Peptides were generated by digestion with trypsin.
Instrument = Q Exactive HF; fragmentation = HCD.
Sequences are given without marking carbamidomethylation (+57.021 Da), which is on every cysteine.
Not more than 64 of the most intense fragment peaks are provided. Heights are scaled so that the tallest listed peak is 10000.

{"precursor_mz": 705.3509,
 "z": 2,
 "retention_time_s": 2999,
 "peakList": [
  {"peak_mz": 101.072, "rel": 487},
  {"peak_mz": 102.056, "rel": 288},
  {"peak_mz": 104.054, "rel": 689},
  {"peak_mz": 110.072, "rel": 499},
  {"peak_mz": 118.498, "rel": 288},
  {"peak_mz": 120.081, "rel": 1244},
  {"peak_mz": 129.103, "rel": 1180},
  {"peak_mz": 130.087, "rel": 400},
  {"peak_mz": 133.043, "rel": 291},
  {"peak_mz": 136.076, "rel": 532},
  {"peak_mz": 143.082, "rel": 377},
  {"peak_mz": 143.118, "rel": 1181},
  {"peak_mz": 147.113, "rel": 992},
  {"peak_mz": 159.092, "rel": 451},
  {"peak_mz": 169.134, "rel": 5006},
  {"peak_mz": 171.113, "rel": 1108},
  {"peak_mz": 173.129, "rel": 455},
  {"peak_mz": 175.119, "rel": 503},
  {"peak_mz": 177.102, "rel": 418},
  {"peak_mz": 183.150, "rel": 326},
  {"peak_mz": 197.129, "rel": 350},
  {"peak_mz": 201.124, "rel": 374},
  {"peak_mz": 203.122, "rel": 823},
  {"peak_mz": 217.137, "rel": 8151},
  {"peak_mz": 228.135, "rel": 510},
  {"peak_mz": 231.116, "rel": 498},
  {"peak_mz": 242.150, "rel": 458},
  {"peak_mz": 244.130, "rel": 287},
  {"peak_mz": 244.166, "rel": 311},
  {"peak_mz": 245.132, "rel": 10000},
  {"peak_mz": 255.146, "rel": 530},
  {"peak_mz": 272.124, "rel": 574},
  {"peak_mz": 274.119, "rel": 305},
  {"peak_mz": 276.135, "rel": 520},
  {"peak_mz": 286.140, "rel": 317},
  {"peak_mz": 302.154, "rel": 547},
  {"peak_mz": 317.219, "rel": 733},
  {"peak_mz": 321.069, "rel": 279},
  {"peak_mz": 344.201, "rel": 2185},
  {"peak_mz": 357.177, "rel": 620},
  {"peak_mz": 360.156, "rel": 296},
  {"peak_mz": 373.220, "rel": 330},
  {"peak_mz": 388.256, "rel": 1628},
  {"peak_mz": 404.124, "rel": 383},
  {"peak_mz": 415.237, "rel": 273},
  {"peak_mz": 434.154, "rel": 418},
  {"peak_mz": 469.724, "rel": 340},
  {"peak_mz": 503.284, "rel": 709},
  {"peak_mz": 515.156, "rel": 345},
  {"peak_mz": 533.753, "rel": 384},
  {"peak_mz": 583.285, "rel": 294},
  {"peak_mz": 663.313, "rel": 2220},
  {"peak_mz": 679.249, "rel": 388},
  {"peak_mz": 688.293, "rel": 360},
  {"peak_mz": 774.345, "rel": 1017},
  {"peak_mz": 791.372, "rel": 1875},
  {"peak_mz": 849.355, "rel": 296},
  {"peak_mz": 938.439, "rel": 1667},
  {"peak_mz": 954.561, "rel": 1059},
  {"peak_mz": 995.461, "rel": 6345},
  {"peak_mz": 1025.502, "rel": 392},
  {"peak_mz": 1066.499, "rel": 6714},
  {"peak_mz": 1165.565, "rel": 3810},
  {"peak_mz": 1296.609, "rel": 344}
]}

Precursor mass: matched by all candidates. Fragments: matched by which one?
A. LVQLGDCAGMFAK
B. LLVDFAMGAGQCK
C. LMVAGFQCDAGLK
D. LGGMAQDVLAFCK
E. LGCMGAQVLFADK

C (LMVAGFQCDAGLK). Count the b and y ions that match: 2 for A, 2 for B, 17 for C, 4 for D and 3 for E.

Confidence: confident
Fragment assignments: 101.07 Q immonium, 104.05 M immonium, 120.08 F immonium, 129.10 y1-H2O+, 130.09 y1-NH3+, 133.04 C(cam) immonium, 143.12 internal VA-CO, 147.11 y1+, 171.11 internal VA, 203.12 internal MV-CO, 217.14 a2+, 228.14 internal VAG, 231.12 internal MV, 242.15 internal AGL, 245.13 b2+, 276.14 internal FQ, 302.15 internal MVA, 317.22 y3+, 344.20 b3+, 357.18 internal DAGL, 388.26 y4+, 404.12 internal QCD, 415.24 b4+, 469.72 y8++, 503.28 y5+, 533.75 y10++, 583.29 y11++, 663.31 y6+, 774.35 y7-NH3+, 791.37 y7+, 938.44 y8+, 995.46 y9+, 1066.50 y10+, 1165.57 y11+, 1296.61 y12+